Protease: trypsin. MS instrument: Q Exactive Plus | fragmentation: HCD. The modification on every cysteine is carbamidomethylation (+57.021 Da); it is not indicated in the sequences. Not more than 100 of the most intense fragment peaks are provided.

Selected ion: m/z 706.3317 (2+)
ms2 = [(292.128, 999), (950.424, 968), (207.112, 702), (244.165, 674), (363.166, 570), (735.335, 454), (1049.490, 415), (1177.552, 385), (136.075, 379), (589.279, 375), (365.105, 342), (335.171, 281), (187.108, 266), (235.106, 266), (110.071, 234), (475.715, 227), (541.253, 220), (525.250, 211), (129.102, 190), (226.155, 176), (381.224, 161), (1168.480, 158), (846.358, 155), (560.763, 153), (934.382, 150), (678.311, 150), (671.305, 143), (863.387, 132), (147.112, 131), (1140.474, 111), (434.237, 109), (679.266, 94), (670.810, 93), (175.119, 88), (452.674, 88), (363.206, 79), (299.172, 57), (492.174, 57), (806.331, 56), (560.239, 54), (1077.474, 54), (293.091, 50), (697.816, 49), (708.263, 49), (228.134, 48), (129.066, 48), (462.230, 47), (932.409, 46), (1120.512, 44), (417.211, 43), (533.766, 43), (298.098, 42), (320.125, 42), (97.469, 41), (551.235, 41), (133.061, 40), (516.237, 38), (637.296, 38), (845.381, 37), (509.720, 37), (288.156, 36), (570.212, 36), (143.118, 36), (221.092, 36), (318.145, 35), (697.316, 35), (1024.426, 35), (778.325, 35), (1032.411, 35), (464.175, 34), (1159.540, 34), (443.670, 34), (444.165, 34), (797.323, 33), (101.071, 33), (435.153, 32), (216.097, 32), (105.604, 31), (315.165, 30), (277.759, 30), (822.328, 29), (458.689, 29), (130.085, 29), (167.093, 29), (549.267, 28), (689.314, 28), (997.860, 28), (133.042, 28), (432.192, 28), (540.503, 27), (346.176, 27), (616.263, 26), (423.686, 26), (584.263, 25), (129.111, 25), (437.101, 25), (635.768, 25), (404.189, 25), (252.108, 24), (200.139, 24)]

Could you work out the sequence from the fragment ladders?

The precursor, m/z 706.3317 with charge state 2+, has neutral mass 1410.649 Da.

y ions: C-terminus first, starting mass water plus a proton (19.018):
y1 147.112: +128.094 = K
y2 244.165: +97.053 = P
y3 381.224: +137.059 = H
y4 541.253: +160.029 = C(+57.02)
y5 678.311: +137.058 = H
y6 735.335: +57.024 = G
y7 863.387: +128.052 = Q
y8 950.424: +87.037 = S
y9 1049.490: +99.066 = V
y 1177.552: +128.062 = tentatively Q, or A + G, order unknown
MH+ minus the last y ion: 234.10 = tentatively A + Y, or F + S, or H + P, order unknown

b-ion ladder, read starting at the N-terminus, from a single proton (1.007):
b2 235.106: +234.099 = tentatively A + Y, or F + S, or H + P, order unknown
b3 292.128: +57.022 = G
b4 363.166: +71.038 = A
b5 462.230: +99.064 = V
b6 549.267: +87.037 = S
b 1168.480: +619.213 = an unassigned stretch
The whole peptide (MH+ - H2O) lies 225.17 above the last b ion, matching tentatively K + P, order unknown

Partial sequence: <234.099>GAVSQGHCHPK.

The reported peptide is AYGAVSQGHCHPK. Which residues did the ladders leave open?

234.099: AY, 234.100 by calculation
Calculated mass 1410.646 Da; observed 1410.649 Da.

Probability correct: 99%
Matched peaks:
* 147.112 = y1
* 244.165 = y2
* 381.224 = y3
* 541.253 = y4
* 678.311 = y5
* 735.335 = y6
* 863.387 = y7
* 950.424 = y8
* 475.715 = y8²⁺
* 1049.490 = y9
* 525.250 = y9²⁺
* 560.763 = y10²⁺
* 1177.552 = y11
* 589.279 = y11²⁺
* 670.810 = y12²⁺
* 235.106 = b2
* 292.128 = b3
* 363.166 = b4
* 462.230 = b5
* 549.267 = b6
* 1168.480 = b11
* 129.102 = y1-H2O
* 130.085 = y1-NH3
* 226.155 = y2-H2O
* 846.358 = y7-NH3
* 423.686 = y7-NH3²⁺
* 932.409 = y8-H2O
* 1159.540 = y11-H2O
* 207.112 = a2
* 335.171 = a4
* 434.237 = a5
* 697.316 = precursor-H2O²⁺
* 697.816 = precursor-NH3²⁺
* 129.066 = int GA
* 187.108 = int VS
* 216.097 = int SQ
* 221.092 = int YG
* 228.134 = int GAV
* 298.098 = int HC
* 315.165 = int VSQ
* 435.153 = int HCH
* 492.174 = int GHCH
* 101.071 = imm. Q
* 110.071 = imm. H
* 133.042 = imm. C(cam)
* 136.075 = imm. Y
* 671.305 = y12²⁺ M+1